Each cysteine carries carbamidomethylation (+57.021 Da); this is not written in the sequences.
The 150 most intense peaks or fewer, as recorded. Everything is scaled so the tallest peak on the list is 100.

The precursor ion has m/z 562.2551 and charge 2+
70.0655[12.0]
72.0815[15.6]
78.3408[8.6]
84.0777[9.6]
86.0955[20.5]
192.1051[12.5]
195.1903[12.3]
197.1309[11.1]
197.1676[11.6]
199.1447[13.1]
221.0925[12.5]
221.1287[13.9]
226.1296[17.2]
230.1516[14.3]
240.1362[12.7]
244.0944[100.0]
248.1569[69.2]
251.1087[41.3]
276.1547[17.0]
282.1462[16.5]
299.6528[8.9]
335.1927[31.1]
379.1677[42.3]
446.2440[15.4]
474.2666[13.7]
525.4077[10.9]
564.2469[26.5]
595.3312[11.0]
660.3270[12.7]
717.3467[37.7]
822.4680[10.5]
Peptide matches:
#1 AGDYGGEALDR (85%)
#2 none of these (15%)
Theoretical neutral mass: 1122.4942 Da
Precursor neutral mass: 1122.496 Da
Annotation: 86.10 imm. L/I, 244.09 b3, 474.27 y4, 660.33 y6, 717.35 y7

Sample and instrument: Sample conditions: extract: tryptic peptide digest. The protein sample was treated with trypsin for digestion. The data come from timsTOF HT.